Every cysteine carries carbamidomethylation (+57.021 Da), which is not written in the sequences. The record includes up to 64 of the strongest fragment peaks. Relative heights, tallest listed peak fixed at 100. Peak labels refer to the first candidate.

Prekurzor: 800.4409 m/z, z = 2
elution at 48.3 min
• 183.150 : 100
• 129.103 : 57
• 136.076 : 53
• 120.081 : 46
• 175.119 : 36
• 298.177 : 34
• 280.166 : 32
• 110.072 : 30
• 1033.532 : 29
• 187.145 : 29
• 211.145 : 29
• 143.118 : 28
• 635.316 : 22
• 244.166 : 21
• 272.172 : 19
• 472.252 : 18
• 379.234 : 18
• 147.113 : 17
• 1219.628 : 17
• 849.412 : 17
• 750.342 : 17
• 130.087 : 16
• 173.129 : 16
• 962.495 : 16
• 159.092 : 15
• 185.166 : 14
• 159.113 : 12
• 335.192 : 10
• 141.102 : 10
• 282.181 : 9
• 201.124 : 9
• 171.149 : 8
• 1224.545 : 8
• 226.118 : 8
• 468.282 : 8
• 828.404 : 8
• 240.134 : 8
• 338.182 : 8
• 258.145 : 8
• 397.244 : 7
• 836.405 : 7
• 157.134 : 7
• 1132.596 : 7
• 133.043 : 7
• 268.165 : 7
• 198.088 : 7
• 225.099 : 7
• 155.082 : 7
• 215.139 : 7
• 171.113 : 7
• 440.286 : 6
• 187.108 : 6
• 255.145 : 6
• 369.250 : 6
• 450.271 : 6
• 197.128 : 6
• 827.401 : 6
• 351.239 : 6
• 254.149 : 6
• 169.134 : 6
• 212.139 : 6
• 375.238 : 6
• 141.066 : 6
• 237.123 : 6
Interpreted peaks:
ion	m/z
y1	147.113
y3	335.192
y4	472.252
y5	635.316
y6	750.342
y7	849.412
y8	962.495
y9	1033.532
y10	1132.596
y11	1219.628
b2	171.113
b3	268.165
b5	468.282
y1-H2O	129.103
y1-NH3	130.087
b5-H2O	450.271
a2	143.118
a5	440.286
SVA-H2O internal	240.134
SVA internal	258.145
PLS-H2O internal	280.166
PLS internal	298.177
VPLS internal	397.244
imm H	110.072
imm Y	136.076
Suggested sequence: AVPLSVALVDYHSTK
Estimated probability: 99%
Other possibilities: none in contention
Modified residues: none; Elemental formula: C73H118N18O22; Precursor mass error: +0.3 ppm; Share of listed intensity explained: 47%; Cleavages seen: 12 of 14; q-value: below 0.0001; Protein: Growth arrest-specific protein 6 (GAS6, Q14393); Residues: 532-546; Order not shown by the fragments: A1-V2, S13-T14

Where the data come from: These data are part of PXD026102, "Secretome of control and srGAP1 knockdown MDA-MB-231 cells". The sample was sourced from Homo sapiens. The study asks how knockdown of the Rho GTPase-activating protein srGAP1 changes the proteins secreted by MDA-MB-231 breast cancer cells, in relation to metastasis. Conditioned media from control and srGAP1 shRNA knockdown cells were compared by label-free proteomics, with three biological replicates each measured in technical duplicate. Conditions of this sample: strain: MDA-MB-231; material: conditioned medium (secretome); health: breast cancer; time: 48 h conditioning. The enzyme used for digestion was trypsin. Instrument: Q Exactive HF.